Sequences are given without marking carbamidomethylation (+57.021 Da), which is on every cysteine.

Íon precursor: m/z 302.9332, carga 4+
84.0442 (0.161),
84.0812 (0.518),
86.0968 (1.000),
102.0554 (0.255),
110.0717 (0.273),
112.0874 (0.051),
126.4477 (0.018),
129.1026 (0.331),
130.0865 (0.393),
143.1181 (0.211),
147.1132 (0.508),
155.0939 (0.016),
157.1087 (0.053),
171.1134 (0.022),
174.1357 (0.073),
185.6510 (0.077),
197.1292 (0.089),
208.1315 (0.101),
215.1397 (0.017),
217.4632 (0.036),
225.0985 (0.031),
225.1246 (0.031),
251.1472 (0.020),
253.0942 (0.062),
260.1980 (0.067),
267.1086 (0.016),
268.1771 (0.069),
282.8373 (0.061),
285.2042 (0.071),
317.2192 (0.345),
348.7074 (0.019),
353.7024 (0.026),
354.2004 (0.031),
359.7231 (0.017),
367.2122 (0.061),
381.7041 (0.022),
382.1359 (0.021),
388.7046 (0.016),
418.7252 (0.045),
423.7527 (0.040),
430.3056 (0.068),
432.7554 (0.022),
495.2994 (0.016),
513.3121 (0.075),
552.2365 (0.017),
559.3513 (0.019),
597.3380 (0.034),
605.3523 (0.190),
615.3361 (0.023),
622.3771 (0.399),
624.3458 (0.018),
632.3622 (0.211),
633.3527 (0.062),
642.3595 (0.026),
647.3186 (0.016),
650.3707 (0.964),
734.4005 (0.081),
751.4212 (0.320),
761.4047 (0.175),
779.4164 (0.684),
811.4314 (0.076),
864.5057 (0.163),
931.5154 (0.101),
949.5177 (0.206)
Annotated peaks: {"y1 +K": 147.1132, "y2 +I": 260.1980, "y3 +G": 317.2192, "y4 +L": 430.3056, "y5 +E": 559.3513, "y6^2 +H": 348.7074, "y7 +D": 811.4314, "b2 +RK": 285.2042, "b4 +LD": 513.3121, "b5 +H": 650.3707, "b5^3": 217.4632, "b6 +E": 779.4164, "b8 +LG": 949.5177, "y1-H2O": 129.1026, "y1-NH3": 130.0865, "b2-NH3": 268.1771, "b4-H2O": 495.2994, "b5-H2O": 632.3622, "b5-NH3": 633.3527, "b6-H2O": 761.4047, "b6-NH3^2": 381.7041, "b8-H2O": 931.5154, "a5": 622.3771, "a6": 751.4212, "int LG-CO": 143.1181, "int LG": 171.1134, "int DH-CO": 225.0985, "int DH": 253.0942, "int HE": 267.1086, "int DHE": 382.1359, "imm(E-H2O)": 84.0442, "imm(K-NH3)": 84.0812, "imm(L/I)": 86.0968, "imm(E)": 102.0554, "imm(H)": 110.0717, "imm(R-NH3)": 112.0874}
ID: RKLDHELGIK
Match confidence: 99%
PTMs: none | Calculated monoisotopic mass: 1207.7037 Da | Mass error: -0.0 ppm | Intensity explained: 85% | Backbone bonds with an ion: 8 of 9 | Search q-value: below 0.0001 | Organism: Sordaria macrospora | Observed mass: 1207.704 Da

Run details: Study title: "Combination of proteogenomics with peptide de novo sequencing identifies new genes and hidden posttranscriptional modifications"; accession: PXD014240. Material from Sordaria macrospora was analysed. Sample details: strain: R19027 (wild type); genotype: wild type; genome: PRJNA391581; material: mycelium; time: 7 days; medium: BMM liquid medium; method: trypsin digestion, pH 8. The sample was digested using trypsin.